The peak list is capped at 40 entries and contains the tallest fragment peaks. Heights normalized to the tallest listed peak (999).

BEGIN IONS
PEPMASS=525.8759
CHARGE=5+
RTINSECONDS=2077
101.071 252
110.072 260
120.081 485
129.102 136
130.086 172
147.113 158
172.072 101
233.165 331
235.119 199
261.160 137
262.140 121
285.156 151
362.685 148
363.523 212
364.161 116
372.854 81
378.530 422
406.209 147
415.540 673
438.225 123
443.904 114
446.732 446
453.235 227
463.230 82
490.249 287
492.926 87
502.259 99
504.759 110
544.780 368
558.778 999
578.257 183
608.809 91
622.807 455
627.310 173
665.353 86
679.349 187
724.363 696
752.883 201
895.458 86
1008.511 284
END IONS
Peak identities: y1 = 147.11; y2 = 262.14; y4 = 490.25; y5 = 627.31; y6 = 724.36; y6^2+ = 362.69; y9 = 1008.51; y9^2+ = 504.76; b7^2+ = 446.73; b9^2+ = 558.78; b9^3+ = 372.85; b10^2+ = 622.81; b10^3+ = 415.54; b11^2+ = 679.35; b11^3+ = 453.24; b12^2+ = 752.88; b12^3+ = 502.26; y1-H2O = 129.10; y1-NH3 = 130.09; int(GN) = 172.07; int(LF-CO) = 233.17; int(HP) = 235.12; int(LF) = 261.16; int(IGN) = 285.16; int(PHE) = 364.16; int(PHEV) = 463.23; int(PHEVD) = 578.26; imm. Q = 101.07; imm. H = 110.07; imm. F = 120.08
Putative IDs:
1) RMVRHPDSHQLFIGNLPHEVDK, probability 0.99
Elemental formula: C115H181N37O32S
Theoretical neutral mass: 2624.3394 Da
Share of listed intensity explained: 82%
Backbone bonds with an ion: 11 of 21
Taxon: Homo sapiens

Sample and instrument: Species of origin: Homo sapiens. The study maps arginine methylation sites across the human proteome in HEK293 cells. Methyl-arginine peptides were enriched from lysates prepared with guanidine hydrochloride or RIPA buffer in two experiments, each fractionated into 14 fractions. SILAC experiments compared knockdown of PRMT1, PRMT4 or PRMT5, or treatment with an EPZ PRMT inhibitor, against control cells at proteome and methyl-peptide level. Sample details: strain: HEK293; material: cells; extract: total proteome; method: SILAC labelling; fraction: 04. Proteolysis was carried out with trypsin. Fragmentation was done with HCD.